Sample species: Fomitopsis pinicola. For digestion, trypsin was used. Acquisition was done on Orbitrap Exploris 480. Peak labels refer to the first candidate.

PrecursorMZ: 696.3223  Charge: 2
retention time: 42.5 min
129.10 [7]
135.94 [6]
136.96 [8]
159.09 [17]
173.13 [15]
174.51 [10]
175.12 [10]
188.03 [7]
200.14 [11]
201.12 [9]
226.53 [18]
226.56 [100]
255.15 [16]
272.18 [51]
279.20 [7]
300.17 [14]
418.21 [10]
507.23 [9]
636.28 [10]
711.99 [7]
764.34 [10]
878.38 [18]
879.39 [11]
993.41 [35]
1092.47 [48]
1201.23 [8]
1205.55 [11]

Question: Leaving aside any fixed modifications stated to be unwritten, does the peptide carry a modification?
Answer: Yes, it carries carbamidomethylation on C9.

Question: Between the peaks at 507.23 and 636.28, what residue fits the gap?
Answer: A gap of 129.05 fits glutamate (E), residue mass 129.04.

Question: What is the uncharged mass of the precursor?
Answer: From (m/z − 1.00728) × 2 we get 1390.630 Da.

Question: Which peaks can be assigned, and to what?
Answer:
175.12  y1 +R
507.23  y4 +TC(cam)A
636.28  y5 +E
764.34  y6 +Q
878.38  y7 +N
993.41  y8 +D
1092.47  y9 +V
1205.55  y10 +L
300.17  b2 +WL
272.18  a2
159.09  imm. W

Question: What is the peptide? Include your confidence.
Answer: WLVDNQETC(cam)AR [almost certain]

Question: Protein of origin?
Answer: Aldedh-domain-containing protein (DAEQUDRAFT_749191, A0A165T3A2, Daedalea quercina), residues 137 to 147 (shared; other genes: 1).

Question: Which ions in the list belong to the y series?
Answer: y1, y4, y5, y6, y7, y8, y9 and y10.

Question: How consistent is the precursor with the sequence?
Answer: The calculated value is m/z 696.3223, and the resulting error is +0.1 ppm.